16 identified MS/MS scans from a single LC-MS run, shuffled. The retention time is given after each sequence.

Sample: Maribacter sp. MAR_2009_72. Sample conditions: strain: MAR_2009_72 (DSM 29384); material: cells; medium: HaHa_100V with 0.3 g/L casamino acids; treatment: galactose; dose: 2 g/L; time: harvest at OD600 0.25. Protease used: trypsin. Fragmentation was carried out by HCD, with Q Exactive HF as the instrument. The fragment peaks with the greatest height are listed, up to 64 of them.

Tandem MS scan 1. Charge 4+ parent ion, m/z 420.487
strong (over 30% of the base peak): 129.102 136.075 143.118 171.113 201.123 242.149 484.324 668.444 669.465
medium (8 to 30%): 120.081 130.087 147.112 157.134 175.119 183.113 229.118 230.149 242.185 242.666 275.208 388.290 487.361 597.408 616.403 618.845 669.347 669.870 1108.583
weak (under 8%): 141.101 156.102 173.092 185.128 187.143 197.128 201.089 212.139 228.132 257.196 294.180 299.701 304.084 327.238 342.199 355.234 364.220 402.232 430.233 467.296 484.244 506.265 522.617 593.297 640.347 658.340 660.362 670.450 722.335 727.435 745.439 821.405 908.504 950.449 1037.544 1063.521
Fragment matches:
y1-H2O 129.102
y1-NH3 130.087
immonium Y 136.075
y1 147.112
a2 201.123
b2 229.118
y2-H2O 257.196
y2 275.208
y5-H2O 2+ 299.701
b3 342.199
y6-H2O 2+ 364.220
y3 388.290
y4 487.361
y13 3+ 522.617
y5 616.403
y10 2+ 618.845
y11-H2O 2+ 660.362
y6-H2O 727.435
y6 745.439
y7 908.504
y8 1037.544
b9 1063.521
y9 1108.583
Putative IDs:
1) LDITKAEYEEVLKK - firm, 99%
Probable co-eluting peptide: AVALPVLR, 2+, precursor 419.78. Ions: b2 171.113, y1 175.119, b3 242.149, b4 355.234, y4 484.324, y5 597.408, y6 668.444
tR = 44.9 min

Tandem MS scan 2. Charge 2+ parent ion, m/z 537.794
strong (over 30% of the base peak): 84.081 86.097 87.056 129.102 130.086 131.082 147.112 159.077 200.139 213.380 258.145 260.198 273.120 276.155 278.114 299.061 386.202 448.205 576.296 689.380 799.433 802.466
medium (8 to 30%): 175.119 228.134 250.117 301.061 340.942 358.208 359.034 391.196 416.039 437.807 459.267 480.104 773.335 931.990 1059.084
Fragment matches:
immonium K-NH3 84.081
immonium L/I 86.097
immonium N 87.056
y1-H2O 129.102
y1-NH3 130.086
a2 131.082
y1 147.112
b2 159.077
int NI-CO 200.139
int NI 228.134
y2-H2O 258.145
b3 273.120
y2 276.155
a4 358.208
b4 386.202
y4 448.205
y5 576.296
y6 689.380
b8 799.433
y7 802.466
Putative IDs:
1) SANIIKGDEK - firm, 99%
tR = 14.3 min

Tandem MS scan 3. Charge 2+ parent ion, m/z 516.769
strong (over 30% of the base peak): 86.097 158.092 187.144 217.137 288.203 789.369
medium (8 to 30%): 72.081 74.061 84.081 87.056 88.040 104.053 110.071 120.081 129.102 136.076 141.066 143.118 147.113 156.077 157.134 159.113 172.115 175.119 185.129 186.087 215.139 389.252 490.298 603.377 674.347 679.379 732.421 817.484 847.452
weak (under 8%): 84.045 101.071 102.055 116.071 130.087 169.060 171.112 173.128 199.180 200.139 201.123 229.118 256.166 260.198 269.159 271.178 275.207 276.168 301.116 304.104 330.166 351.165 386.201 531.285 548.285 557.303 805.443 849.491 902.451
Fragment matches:
immonium T 74.061
immonium E-H2O 84.045
immonium L/I 86.097
a1 87.056
immonium D 88.040
immonium E 102.055
a2 158.092
b2-NH3 169.060
y1 175.119
b2 186.087
y2 276.168
b3 301.116
y3 389.252
y4 490.298
y5 603.377
y6 732.421
y7 847.452
Putative IDs:
1) NADELTITR - firm, 99%
tR = 32.7 min

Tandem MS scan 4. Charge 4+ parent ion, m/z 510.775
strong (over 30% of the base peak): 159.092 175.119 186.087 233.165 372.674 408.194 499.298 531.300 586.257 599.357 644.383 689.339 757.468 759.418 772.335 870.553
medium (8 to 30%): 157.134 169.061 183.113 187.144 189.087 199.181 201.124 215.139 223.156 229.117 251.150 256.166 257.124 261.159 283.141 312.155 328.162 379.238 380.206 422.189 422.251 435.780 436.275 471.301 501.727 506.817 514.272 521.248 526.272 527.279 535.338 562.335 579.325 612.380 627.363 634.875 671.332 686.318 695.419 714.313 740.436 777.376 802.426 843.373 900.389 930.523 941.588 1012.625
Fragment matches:
immonium W 159.092
y1 175.119
int GQ 186.087
int AAI 256.166
int AGQ 257.124
int AGQA 328.162
y6 2+ 379.238
b7 2+ 422.189
y7 2+ 435.780
y8 2+ 471.301
y9 2+ 506.817
y4-NH3 514.272
y4 531.300
y10-NH3 2+ 562.335
b5 586.257
y11 2+ 599.357
y5-NH3 627.363
y12 2+ 634.875
y5 644.383
y6-NH3 740.436
y6 757.468
b6 772.335
b7 843.373
y7 870.553
b8 900.389
y8 941.588
y9 1012.625
Putative IDs:
1) AQRDDWAGQAAILLNNKR - firm, 99%
tR = 50.7 min

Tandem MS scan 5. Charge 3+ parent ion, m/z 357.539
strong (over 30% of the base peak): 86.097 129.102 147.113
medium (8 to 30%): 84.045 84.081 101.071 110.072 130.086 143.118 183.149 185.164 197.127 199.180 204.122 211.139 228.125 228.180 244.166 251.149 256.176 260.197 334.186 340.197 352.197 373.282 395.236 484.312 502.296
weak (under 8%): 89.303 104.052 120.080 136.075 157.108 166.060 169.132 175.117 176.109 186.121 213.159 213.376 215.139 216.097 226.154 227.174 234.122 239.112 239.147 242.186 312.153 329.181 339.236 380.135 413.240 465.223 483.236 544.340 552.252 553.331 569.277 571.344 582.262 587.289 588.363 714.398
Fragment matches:
immonium Q-NH3 84.045
immonium K-NH3 84.081
immonium L/I 86.097
immonium Q 101.071
immonium M 104.052
immonium H 110.072
y1-H2O 129.102
y1-NH3 130.086
y1 147.113
int LL-CO 199.180
int SQ 216.097
int LL 227.174
int HT 239.112
y2-H2O 242.186
b2 251.149
y2 260.197
int SQL 329.181
b3-H2O 334.186
b3 352.197
y3 373.282
b4-H2O 465.223
b4 483.236
y4-NH3 484.312
b5-H2O 552.252
y5-NH3 571.344
y5 588.363
Putative IDs:
1) IHTMSQLLK - firm, 99%
tR = 29.6 min

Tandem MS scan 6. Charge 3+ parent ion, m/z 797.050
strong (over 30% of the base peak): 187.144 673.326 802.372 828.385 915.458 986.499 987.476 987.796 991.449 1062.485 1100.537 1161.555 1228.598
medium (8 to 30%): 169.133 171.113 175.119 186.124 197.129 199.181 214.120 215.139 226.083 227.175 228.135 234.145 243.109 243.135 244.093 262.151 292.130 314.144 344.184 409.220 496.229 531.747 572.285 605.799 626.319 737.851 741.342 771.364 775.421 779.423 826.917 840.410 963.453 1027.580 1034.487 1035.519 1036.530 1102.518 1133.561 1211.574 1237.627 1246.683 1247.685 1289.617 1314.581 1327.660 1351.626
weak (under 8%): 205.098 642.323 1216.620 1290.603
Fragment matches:
int AV 171.113
y1 175.119
int LE-CO 215.139
int EN-H2O 226.083
int VQ 228.135
int QN 243.109
int LE 243.135
int EN 244.093
y2 262.151
int GYA 292.130
int QNA 314.144
int LET 344.184
y3 409.220
b8 2+ 496.229
b9 2+ 531.747
y4 572.285
y10-H2O 2+ 605.799
b5 642.323
y5 673.326
b13 2+ 737.851
b6 771.364
y6 802.372
b7 828.385
y7 915.458
a8 963.453
y8 986.499
b8 991.449
a9 1034.487
b9 1062.485
y9 1100.537
a10 1133.561
b10 1161.555
y10-NH3 1211.574
y10 1228.598
b11 1289.617
y11 1327.660
Putative IDs:
1) RLEENEGYAVQNALETYFSR - firm, 99%
tR = 69.9 min

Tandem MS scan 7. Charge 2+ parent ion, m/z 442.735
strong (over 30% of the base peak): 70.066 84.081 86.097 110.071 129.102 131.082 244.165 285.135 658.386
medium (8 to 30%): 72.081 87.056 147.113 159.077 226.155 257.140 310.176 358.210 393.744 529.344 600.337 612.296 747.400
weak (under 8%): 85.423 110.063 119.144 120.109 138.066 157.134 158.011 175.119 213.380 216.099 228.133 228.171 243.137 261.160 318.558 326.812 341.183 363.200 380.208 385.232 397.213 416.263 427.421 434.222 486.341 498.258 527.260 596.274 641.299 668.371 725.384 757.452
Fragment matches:
immonium P 70.066
immonium K-NH3 84.081
immonium L/I 86.097
immonium N 87.056
immonium H 110.071
y1-H2O 129.102
y1 147.113
y2-H2O 226.155
y2 244.165
a2 257.140
int FL 261.160
b2 285.135
y3-NH3 341.183
y3 358.210
b3-H2O 380.208
precursor-NH3 2+ 434.222
b4 527.260
y5 600.337
b5 641.299
y6 747.400
Putative IDs:
1) HFLENPK - firm, 99%
tR = 19.7 min

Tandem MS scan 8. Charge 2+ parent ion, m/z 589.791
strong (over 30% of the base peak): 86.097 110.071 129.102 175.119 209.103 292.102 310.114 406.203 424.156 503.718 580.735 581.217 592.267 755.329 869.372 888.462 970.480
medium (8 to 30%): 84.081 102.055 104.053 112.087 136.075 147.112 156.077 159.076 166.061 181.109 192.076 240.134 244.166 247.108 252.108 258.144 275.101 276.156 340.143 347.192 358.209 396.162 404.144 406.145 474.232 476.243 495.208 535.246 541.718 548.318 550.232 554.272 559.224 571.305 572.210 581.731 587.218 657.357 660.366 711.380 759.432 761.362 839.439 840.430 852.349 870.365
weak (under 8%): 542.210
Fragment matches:
immonium L/I 86.097
immonium M 104.053
immonium H 110.071
immonium R-NH3 112.087
immonium Y 136.075
y1 175.119
a2 181.109
b2 209.103
b3 340.143
y4 548.318
y8 2+ 554.272
y5 711.380
y6 839.439
y7 970.480
Putative IDs:
1) AHMQYPIYR - firm, 99%
tR = 28.5 min

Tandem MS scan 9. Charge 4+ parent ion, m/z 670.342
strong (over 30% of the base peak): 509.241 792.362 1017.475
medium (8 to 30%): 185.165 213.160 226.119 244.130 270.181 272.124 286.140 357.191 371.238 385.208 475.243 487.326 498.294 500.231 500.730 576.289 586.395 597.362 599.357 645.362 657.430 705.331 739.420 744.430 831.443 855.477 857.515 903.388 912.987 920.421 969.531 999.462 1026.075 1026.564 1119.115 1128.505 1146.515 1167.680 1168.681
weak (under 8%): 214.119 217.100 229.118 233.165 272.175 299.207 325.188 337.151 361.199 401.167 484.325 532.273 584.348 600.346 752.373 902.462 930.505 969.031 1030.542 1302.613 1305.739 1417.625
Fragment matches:
a2 185.165
b2 213.160
int PQ 226.119
int LD 229.118
int GLV 270.181
int VDG 272.124
int LDG 286.140
y2 361.199
b4 385.208
int DGVE 401.167
y3 475.243
b5 498.294
y8-H2O 2+ 500.231
y8-NH3 2+ 500.730
y8 2+ 509.241
y4 576.289
b6 597.362
y5 705.331
b7 744.430
y6 792.362
b8 857.515
y7-NH3 903.388
y7 920.421
y8-H2O 999.462
y8 1017.475
y9-H2O 1128.505
y9 1146.515
y11 1302.613
y12 1417.625
Putative IDs:
1) VLDGLVFLFSAVDGVEPQSETNWR - firm, 99%
tR = 84.0 min

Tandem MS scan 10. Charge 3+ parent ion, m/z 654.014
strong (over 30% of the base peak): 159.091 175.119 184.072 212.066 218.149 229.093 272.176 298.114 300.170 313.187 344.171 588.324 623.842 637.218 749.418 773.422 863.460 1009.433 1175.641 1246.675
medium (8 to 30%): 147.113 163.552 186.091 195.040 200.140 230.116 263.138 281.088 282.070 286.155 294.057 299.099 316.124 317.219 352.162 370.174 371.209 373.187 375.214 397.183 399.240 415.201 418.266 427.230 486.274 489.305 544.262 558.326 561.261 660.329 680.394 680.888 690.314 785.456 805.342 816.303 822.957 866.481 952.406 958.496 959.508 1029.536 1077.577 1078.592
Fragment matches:
y1 147.113
immonium W 159.091
y2-H2O 200.140
b2-NH3 212.066
y2 218.149
b2 229.093
int WL-CO 272.176
int VW 286.155
b3-H2O 298.114
b3-NH3 299.099
int WL 300.170
int PSK 313.187
b3 316.124
y3 317.219
int WLA 371.209
int SVW 373.187
y7 2+ 375.214
b4-H2O 397.183
int VWL 399.240
y4 418.266
int PSKN 427.230
int SVWL 486.274
y5 489.305
y11 2+ 588.324
y12 2+ 623.842
y7 749.418
y14 2+ 773.422
y15 2+ 822.957
y8 863.460
y16 2+ 866.481
y10 1078.592
y11 1175.641
y12 1246.675
Putative IDs:
1) NNSVWLAPSKNPYATVAK - firm, 99%
Probable co-eluting peptide: VSLGFDGGTENGR, 2+, precursor 654.81. Ions: y1 175.119, y7 690.314, y8 805.342, y9 952.406, y10 1009.433
tR = 41.8 min

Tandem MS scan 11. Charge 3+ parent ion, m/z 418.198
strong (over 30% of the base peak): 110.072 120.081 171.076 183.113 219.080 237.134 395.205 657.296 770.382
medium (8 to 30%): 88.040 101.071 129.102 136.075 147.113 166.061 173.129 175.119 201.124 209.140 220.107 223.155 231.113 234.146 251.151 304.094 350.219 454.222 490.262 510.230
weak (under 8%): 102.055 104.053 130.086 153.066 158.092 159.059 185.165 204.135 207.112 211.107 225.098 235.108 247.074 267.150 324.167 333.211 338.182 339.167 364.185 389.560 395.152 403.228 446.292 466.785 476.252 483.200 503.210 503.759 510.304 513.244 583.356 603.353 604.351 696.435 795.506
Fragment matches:
a1 88.040
immonium M 104.053
immonium H 110.072
immonium F 120.081
immonium Y 136.075
y1-NH3 158.092
y1 175.119
int VH-CO 209.140
a2 219.080
int HL-CO 223.155
int VH 237.134
b2 247.074
int HL 251.151
y2 338.182
int VHL 350.219
y3 395.205
y7 2+ 454.222
b4 483.200
y8 2+ 503.759
y4 510.230
int HLFD 513.244
y5 657.296
y6 770.382
Putative IDs:
1) DMVHLFDGYR - firm, 99%
Probable co-eluting peptide: EVQFFSHVIHLVSK, 4+, precursor 418.23. Ions: y1 147.113, y2 234.146, y3 333.211, y5 583.356, y6 696.435, y7 795.506
tR = 60.3 min

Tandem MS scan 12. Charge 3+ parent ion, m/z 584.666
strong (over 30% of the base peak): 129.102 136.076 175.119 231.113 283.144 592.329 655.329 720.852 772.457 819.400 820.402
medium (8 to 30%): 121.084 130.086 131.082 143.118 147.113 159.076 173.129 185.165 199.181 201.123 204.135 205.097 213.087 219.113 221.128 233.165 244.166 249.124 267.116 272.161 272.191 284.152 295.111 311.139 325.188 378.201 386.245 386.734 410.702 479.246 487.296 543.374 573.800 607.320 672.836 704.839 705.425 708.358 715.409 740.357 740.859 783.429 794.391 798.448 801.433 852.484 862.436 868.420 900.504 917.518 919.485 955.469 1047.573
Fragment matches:
y1-H2O 129.102
y1-NH3 130.086
y1 147.113
y2 204.135
y4 378.201
y5 479.246
y6 592.329
y7 705.425
b7-H2O 783.429
b7 801.433
y8 852.484
b8 900.504
b9 1047.573
Putative IDs:
1) KLSEIETVFLLTSSGK - firm, 99%
tR = 64.9 min

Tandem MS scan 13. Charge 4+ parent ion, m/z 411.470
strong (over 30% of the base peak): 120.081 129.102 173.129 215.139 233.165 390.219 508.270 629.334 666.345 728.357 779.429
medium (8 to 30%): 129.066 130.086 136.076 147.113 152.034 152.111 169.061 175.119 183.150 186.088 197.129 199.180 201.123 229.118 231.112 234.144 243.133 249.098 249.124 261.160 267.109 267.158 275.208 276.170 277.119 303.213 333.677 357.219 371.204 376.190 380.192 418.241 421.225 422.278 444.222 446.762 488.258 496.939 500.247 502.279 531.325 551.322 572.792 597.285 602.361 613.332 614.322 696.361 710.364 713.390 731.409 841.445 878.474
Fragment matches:
immonium F 120.081
y1-H2O 129.102
y1-NH3 130.086
y1 147.113
y2 2+ 152.111
b2-NH3 169.061
b2 186.088
y2 303.213
int LEH 380.192
y3 418.241
y8 2+ 508.270
y4 531.325
y9 2+ 572.792
y5 602.361
y10 2+ 629.334
y6-H2O 713.390
y6 731.409
y7 878.474
Putative IDs:
1) GQSLLEHFEALDRK - firm, 99%
tR = 51.6 min

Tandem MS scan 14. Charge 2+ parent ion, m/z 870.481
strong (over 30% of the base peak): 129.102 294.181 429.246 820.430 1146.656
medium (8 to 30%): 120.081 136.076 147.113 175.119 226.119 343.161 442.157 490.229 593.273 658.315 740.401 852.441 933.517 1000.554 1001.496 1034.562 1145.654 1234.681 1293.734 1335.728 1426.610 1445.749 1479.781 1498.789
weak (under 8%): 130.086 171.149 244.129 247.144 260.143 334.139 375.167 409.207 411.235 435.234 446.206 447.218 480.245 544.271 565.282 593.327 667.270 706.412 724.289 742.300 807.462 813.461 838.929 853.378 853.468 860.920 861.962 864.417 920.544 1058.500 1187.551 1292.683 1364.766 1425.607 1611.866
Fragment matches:
immonium F 120.081
immonium Y 136.076
y1 175.119
b5 593.327
b6 706.412
b7 807.462
y7 820.430
b8 920.544
y8 933.517
y9 1034.562
y11 1234.681
y12 1335.728
y13 1498.789
y14 1611.866
Putative IDs:
1) KLYTSITIPTVFNSR - good, 90%
Probable co-eluting peptide: MKDAFPDKLVLADFK, 2+, precursor 869.47. Ions: y1 147.113, b2 260.143, y2 294.181, b3 375.167, y3 409.207, b4 446.206, y4 480.245, b5 593.273, y10 1145.654
tR = 55.9 min

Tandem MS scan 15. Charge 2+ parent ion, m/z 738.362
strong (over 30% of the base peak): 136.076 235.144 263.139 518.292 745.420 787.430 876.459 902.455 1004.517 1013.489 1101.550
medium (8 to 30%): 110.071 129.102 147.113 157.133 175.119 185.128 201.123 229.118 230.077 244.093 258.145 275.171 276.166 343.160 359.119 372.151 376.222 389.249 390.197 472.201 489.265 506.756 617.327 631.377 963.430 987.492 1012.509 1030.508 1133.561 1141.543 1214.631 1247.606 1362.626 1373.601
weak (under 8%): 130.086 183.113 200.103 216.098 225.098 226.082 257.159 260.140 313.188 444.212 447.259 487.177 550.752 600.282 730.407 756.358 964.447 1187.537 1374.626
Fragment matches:
y1 175.119
a2 201.123
b2 229.118
y2 276.166
b3 343.160
int DNE 359.119
int NEQ 372.151
y3 389.249
a4 444.212
b4 472.201
int DNEQ 487.177
y4 518.292
y5 631.377
y6 745.420
y7 876.459
y8-NH3 987.492
y8 1004.517
y9 1133.561
y10 1247.606
y11 1362.626
Putative IDs:
1) IDNEQMNIEITR - firm, 99%
tR = 45.0 min

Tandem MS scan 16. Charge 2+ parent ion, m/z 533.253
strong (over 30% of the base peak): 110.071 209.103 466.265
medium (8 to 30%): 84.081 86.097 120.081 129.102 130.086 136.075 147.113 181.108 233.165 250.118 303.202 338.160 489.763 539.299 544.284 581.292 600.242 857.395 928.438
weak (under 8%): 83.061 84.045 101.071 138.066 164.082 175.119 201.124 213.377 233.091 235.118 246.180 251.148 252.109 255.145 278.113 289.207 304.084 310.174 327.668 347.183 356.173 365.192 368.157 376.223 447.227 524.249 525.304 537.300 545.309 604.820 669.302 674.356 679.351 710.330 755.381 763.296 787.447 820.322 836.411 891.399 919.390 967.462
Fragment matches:
immonium E-H2O 84.045
immonium K-NH3 84.081
immonium H 110.071
immonium F 120.081
y1-H2O 129.102
y1-NH3 130.086
immonium Y 136.075
y1 147.113
a2 181.108
b2 209.103
y2 246.180
y3 303.202
b3-H2O 338.160
b3 356.173
y4 466.265
precursor-H2O 2+ 524.249
y5 581.292
b5 600.242
y6 710.330
b6 763.296
b7 820.322
y7 857.395
a8 891.399
b8 919.390
y8 928.438
Putative IDs:
1) HAFEDYGVK - firm, 99%
tR = 29.3 min